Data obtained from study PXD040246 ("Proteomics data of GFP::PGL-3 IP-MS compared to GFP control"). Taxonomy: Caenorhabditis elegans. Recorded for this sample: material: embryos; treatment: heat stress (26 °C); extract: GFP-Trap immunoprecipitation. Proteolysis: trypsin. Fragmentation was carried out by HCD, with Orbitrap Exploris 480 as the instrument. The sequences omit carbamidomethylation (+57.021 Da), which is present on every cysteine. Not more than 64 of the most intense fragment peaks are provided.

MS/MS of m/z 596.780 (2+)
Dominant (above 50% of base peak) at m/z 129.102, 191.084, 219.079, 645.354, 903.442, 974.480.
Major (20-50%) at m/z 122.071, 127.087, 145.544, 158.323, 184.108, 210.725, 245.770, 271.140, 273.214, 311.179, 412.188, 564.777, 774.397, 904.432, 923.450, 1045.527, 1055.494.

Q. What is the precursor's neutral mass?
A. 1191.545 Da, which is the difference m/z − 1.00728 multiplied by 2.

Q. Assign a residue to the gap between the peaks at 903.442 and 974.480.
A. Between the peaks lies a gap of 71.038, matching alanine (A), for which the residue mass is 71.037.

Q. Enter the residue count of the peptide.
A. 10 residues in total.

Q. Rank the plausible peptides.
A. M[+15.9949]AAEEDEILR
Reliability: very high, 99%

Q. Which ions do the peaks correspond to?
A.
m/z 645.354: y5
m/z 774.397: y6
m/z 903.442: y7
m/z 974.480: y8
m/z 1045.527: y9
m/z 219.079: b2
m/z 191.084: a2
m/z 564.777: parent-CH4SO^2

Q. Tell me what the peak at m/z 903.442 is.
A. The ion at m/z 903.442 is y7, corresponding to the last 7 residues (EEDEILR), charge 1+.

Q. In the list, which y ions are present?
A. y5, y6, y7, y8 and y9.

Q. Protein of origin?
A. Protein bicaudal D homolog (bicd-1, V6CJ04), residues 211 to 220.